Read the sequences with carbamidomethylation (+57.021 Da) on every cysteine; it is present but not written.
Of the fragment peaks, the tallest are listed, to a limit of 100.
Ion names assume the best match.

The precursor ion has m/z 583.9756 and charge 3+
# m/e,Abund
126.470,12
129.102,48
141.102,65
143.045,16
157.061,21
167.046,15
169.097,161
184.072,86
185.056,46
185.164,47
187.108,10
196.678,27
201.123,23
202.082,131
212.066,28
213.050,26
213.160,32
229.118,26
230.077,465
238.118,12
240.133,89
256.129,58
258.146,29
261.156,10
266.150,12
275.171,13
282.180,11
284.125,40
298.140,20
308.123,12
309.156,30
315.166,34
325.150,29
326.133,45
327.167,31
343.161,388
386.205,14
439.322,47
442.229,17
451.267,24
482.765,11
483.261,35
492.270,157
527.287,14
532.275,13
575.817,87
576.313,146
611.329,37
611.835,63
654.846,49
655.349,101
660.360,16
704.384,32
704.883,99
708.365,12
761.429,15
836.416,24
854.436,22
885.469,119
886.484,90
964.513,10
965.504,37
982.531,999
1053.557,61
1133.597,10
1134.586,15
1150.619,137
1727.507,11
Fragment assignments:
- y1-H2O+, 129.102
- internal AP-CO, 141.102
- internal AP, 169.097
- internal IV-CO, 185.164
- internal VS, 187.108
- internal DI-CO, 201.123
- a2+, 202.082
- b2-H2O+, 212.066
- b2-NH3+, 213.050
- internal IV, 213.160
- internal DI, 229.118
- b2+, 230.077
- internal SAP-H2O, 238.118
- internal APA, 240.133
- internal SAP, 256.129
- y2-NH3+, 258.146
- internal PAP, 266.150
- y2+, 275.171
- a3+, 315.166
- b3-H2O+, 325.150
- b3-NH3+, 326.133
- internal SAPA, 327.167
- b3+, 343.161
- y3-NH3+, 386.205
- b4+, 442.229
- internal PPQK, 451.267
- y8-H2O++, 482.765
- y8-NH3++, 483.261
- y9++, 527.287
- y4+, 532.275
- y10++, 575.817
- y11++, 611.329
- y12++, 654.846
- y5+, 660.360
- y13++, 704.384
- internal PPQKEQ, 708.365
- y7+, 885.469
- y8-H2O+, 964.513
- y8-NH3+, 965.504
- y8+, 982.531
- y9+, 1053.557
- y10-NH3+, 1133.597
- y10+, 1150.619
Peptide: NDIVSAPAPPQKEQQK - 99%
Modified residues: none
Monoisotopic mass: 1748.9057 Da
Precursor error: -0.4 ppm
Cleavages seen: 11 of 15
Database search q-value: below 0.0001
Residues whose order the peaks leave open: N1-D2, P10-Q11, E13-Q14, Q15-K16

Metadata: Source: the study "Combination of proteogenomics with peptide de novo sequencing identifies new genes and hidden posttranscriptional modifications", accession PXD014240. The sample was sourced from Sordaria macrospora. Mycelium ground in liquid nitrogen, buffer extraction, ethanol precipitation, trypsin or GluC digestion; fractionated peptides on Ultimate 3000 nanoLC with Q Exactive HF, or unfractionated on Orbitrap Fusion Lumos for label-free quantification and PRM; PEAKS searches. Sample conditions: strain: R19027 (wild type); genotype: wild type; genome: PRJNA391581; material: mycelium; time: 7 days; medium: BMM liquid medium; method: trypsin digestion, pH 8. The protease here was trypsin.